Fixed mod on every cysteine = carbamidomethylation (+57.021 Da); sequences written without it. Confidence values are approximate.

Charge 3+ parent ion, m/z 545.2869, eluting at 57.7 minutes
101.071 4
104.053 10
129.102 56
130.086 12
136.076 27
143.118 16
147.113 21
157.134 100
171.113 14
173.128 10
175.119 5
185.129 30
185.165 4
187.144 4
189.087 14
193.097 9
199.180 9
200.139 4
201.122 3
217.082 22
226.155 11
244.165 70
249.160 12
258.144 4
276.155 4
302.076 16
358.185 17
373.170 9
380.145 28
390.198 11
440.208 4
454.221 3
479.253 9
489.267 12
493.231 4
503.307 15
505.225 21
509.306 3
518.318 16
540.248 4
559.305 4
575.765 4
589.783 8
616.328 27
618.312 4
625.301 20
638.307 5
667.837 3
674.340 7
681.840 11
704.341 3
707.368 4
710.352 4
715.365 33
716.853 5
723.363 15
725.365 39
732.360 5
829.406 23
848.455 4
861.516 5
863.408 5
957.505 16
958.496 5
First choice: ALSEYIKNPEVNEK
Confidence: near certain, 99%
Elemental formula: C72H116N18O25
Theoretical neutral mass: 1632.8359 Da
Matched intensity: 64%
Backbone bonds with an ion: 9 of 13
Protein: Sodium:proton antiporter (BSQ49_08615, A0A3Q8CA12)
Neutral mass: 1632.839 Da
Order taken from the database: A1-L2, S3-I6
Fragment assignments:
101.071 4 ?
104.053 10 ?
129.102 56 y1-H2O
130.086 12 y1-NH3
136.076 27 immonium Y
143.118 16 ?
147.113 21 y1
157.134 100 a2
171.113 14 ?
173.128 10 internal LS-CO
175.119 5 ?
185.129 30 b2
185.165 4 ?
187.144 4 ?
189.087 14 internal SE-CO
193.097 9 ?
199.180 9 ?
200.139 4 ?
201.122 3 internal LS
217.082 22 internal SE
226.155 11 ?
244.165 70 a3
249.160 12 ?
258.144 4 y2-H2O
276.155 4 y2
302.076 16 ?
358.185 17 y6^2
373.170 9 y3-NH3
380.145 28 internal SEY
390.198 11 y3
440.208 4 ?
454.221 3 ?
479.253 9 y8^2
489.267 12 y4
493.231 4 internal LSEY
503.307 15 ?
505.225 21 ?
509.306 3 ?
518.318 16 ?
540.248 4 ?
559.305 4 ?
575.765 4 ?
589.783 8 ?
616.328 27 ?
618.312 4 y5
625.301 20 ?
638.307 5 ?
667.837 3 ?
674.340 7 ?
681.840 11 ?
704.341 3 ?
707.368 4 ?
710.352 4 ?
715.365 33 y6
716.853 5 y12-NH3^2
723.363 15 ?
725.365 39 y12^2
732.360 5 ?
829.406 23 y7
848.455 4 ?
861.516 5 ?
863.408 5 ?
957.505 16 y8
958.496 5 ?

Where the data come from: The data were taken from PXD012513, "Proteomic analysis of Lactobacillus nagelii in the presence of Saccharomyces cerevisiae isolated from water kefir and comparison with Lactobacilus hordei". Sample details: organism: Liquorilactobacillus hordei; strain: TMW 1.1822; material: whole culture cells; treatment: none (single culture); time: 10 hour; medium: water kefir medium. Digestion protease: trypsin. Which instrument and fragmentation? Q Exactive HF and HCD.